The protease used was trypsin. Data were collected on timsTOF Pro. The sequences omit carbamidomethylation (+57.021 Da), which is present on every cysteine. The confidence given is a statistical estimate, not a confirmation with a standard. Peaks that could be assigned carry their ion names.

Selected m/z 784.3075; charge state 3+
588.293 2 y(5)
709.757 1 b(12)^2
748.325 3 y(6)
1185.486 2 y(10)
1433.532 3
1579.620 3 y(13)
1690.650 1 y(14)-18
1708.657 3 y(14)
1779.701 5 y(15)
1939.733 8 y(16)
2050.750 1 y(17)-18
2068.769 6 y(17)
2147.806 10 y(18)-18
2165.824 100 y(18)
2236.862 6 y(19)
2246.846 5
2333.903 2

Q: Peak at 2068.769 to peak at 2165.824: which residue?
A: A gap of 97.055 fits proline (P), residue mass 97.053.

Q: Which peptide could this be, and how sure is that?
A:
1. NAPECAESCFHDGQCPDTQK | 99%

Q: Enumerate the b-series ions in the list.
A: b12.

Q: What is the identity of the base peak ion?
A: Ion y(18) is the peak at m/z 2165.824: the last 18 residues (PECAESCFHDGQCPDTQK), charge 1+.

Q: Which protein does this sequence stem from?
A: GPI-anchored hemophore cfmA-like isoform X1 (LOC122134912, A0A9Q9VN11, Cyprinus carpio), residues 192 to 211.

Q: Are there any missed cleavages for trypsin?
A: Count: 0.